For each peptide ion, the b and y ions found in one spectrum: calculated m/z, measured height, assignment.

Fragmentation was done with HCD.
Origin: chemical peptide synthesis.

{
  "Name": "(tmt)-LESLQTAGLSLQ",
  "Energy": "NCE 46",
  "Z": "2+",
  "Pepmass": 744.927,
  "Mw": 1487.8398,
  "ms2": [[147.076, 0.58, "y1"], [260.160, 0.11, "y2"], [343.254, 0.23, "b1"], [472.297, 0.47, "b2"], [559.329, 1.00, "b3"], [672.413, 0.79, "b4"], [800.472, 0.66, "b5"], [901.519, 0.20, "b6"], [972.556, 0.12, "b7"], [1029.578, 0.21, "b8"]]
}

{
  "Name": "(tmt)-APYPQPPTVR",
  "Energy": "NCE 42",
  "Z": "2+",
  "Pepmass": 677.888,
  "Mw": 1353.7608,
  "ms2": [[175.119, 0.55, "y1"], [274.187, 0.09, "y2"], [285.174, 0.03, "y5 2+"], [301.207, 1.00, "b1"], [397.730, 0.01, "y7 2+"], [398.260, 0.15, "b2"], [472.288, 0.08, "y4"], [561.323, 0.59, "b3"], [569.341, 0.56, "y5"], [658.376, 0.01, "b4"], [697.399, 0.03, "y6"], [786.435, 0.19, "b5"], [794.452, 0.35, "y7"], [957.515, 0.05, "y8"], [1054.568, 0.40, "y9"], [1081.588, 0.01, "b8"], [1180.656, 0.04, "b9"]]
}

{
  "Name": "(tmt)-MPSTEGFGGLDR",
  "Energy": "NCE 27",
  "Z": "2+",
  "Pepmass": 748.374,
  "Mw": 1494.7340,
  "ms2": [[175.119, 0.48, "y1"], [290.146, 0.01, "y2"], [361.211, 1.00, "b1"], [517.273, 0.02, "y5"], [545.295, 0.03, "b3"], [568.273, 0.07, "y11 2+"], [646.343, 0.03, "b4"], [664.341, 0.01, "y6"], [721.363, 0.17, "y7"], [775.386, 0.14, "b5"], [832.407, 0.04, "b6"], [850.405, 0.02, "y8"], [951.453, 0.04, "y9"], [979.476, 0.04, "b7"], [1036.497, 0.02, "b8"], [1038.485, 0.02, "y10"], [1093.519, 0.05, "b9"], [1135.538, 0.68, "y11"], [1206.603, 0.02, "b10"], [1321.630, 0.14, "b11"]]
}

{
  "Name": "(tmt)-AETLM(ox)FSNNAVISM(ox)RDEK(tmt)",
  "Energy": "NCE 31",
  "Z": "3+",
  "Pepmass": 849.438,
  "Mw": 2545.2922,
  "ms2": [[301.207, 0.50, "b1"], [376.276, 1.00, "y1"], [430.250, 1.00, "b2"], [505.318, 1.00, "y2"], [531.298, 0.50, "b3"], [644.382, 1.00, "b4"], [791.417, 0.50, "b5"]]
}

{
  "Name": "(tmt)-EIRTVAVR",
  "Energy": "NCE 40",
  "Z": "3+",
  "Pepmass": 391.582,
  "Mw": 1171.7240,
  "ms2": [[175.119, 1.00, "y1"], [274.187, 0.11, "y2"], [314.703, 0.12, "b3 2+"], [345.224, 0.37, "y3"], [351.224, 0.11, "y6 2+"], [359.213, 0.55, "b1"], [407.767, 0.19, "y7 2+"], [414.761, 0.10, "b5 2+"], [444.293, 0.27, "y4"], [450.279, 0.09, "b6 2+"], [472.297, 0.19, "b2"], [499.813, 0.01, "b7 2+"], [545.341, 0.25, "y5"], [701.442, 0.01, "y6"], [828.514, 0.02, "b5"]]
}